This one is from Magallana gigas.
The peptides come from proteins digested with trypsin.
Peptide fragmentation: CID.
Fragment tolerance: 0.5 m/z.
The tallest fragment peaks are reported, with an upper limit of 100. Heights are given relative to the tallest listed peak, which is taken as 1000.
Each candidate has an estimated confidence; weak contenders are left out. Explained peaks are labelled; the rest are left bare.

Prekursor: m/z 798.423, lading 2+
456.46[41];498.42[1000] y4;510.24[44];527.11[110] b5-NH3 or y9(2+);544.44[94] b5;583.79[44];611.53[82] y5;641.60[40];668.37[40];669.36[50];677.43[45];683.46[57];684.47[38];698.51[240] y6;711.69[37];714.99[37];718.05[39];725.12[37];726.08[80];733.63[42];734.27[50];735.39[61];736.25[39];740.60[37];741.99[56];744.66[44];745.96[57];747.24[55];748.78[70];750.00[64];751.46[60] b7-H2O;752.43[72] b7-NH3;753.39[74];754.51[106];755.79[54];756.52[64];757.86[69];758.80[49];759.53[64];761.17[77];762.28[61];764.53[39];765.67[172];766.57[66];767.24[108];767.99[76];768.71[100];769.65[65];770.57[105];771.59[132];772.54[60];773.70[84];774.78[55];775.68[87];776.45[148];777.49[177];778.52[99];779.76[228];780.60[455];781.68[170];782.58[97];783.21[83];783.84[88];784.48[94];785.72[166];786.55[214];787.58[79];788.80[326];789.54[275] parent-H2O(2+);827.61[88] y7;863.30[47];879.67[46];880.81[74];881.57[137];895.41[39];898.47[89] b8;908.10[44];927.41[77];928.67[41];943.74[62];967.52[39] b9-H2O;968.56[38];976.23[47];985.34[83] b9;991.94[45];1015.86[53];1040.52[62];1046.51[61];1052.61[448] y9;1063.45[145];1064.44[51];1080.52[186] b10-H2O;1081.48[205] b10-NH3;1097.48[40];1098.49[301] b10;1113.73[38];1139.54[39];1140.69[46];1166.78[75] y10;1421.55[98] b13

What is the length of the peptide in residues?
It has 14 residues.

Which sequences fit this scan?
1) VTDNNPQESIPLLR (confidence 0.99)

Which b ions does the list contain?
b5, b8, b9, b10 and b13.

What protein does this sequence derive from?
Aspartyl/asparaginy/proline hydroxylase domain-containing protein (A0A8W8NGA4), residues 328 to 341 (other genes whose proteins hold it: 1).

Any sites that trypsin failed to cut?
Missed sites: 0.